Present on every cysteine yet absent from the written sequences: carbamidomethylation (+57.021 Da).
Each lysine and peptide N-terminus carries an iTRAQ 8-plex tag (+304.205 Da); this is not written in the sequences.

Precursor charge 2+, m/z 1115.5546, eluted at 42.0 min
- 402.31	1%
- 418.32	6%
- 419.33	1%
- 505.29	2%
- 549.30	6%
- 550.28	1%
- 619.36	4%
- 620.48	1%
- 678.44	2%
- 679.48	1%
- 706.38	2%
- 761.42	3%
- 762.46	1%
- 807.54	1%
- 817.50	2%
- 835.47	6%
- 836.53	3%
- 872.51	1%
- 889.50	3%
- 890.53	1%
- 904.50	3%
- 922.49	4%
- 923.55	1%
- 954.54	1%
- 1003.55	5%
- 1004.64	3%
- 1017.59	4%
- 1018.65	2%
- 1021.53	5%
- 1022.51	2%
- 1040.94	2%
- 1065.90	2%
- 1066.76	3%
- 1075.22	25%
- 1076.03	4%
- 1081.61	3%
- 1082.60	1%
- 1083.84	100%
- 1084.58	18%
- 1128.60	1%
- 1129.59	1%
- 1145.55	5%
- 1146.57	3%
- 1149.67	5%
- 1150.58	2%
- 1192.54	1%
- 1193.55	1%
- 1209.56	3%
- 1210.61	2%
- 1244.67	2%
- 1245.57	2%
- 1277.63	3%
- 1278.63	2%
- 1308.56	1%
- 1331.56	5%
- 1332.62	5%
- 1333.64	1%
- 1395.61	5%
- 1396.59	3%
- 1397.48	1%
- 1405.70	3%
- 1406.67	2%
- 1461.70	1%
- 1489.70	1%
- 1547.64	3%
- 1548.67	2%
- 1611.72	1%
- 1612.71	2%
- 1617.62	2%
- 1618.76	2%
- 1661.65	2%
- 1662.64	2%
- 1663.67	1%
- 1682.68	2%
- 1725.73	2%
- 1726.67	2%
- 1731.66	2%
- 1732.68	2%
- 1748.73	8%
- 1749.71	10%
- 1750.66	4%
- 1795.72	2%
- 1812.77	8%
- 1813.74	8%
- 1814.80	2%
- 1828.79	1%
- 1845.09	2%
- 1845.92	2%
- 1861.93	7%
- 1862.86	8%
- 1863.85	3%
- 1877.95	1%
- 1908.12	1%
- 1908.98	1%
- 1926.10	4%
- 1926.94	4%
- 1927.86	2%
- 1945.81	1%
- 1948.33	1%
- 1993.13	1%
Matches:
* LSNSESVQQQM(+15.99)EFLNR, probability 0.99
Chemical formula: C86[13C]7H152N27[15N]O33S; Calculated monoisotopic mass: 2229.1003 Da; Matched intensity: 24%; Source protein: Hamartin (Tsc1, Q9Z136); Residues: 835-850
Explained peaks: 549.30 -> y4; 1081.61 -> y8; 1209.56 -> y9; 1395.61 -> y11; 1812.77 -> y15; 418.32 -> b1; 619.36 -> b3; 835.47 -> b5; 922.49 -> b6; 1021.53 -> b7; 1149.67 -> b8; 1277.63 -> b9; 1405.70 -> b10; 1795.72 -> y15-NH3; 904.50 -> b6-H2O; 1003.55 -> b7-H2O; 419.33 -> b1+i; 550.28 -> y4+i; 620.48 -> b3+i; 836.53 -> b5+i; 923.55 -> b6+i; 1022.51 -> b7+i; 1082.60 -> y8+i; 1150.58 -> b8+i; 1210.61 -> y9+i; 1278.63 -> b9+i; 1396.59 -> y11+i; 1406.67 -> b10+i; 1813.74 -> y15+i

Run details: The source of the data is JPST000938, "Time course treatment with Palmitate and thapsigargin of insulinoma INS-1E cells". In terms of species, the sample is from Rattus rattus. Recorded for this sample: material: INS-1E insulinoma cells; strain: INS-1E. Digestion was done with trypsin. Run on LTQ Orbitrap Velos, fragmented with CID. Expect fragment mass errors of up to 0.5 m/z.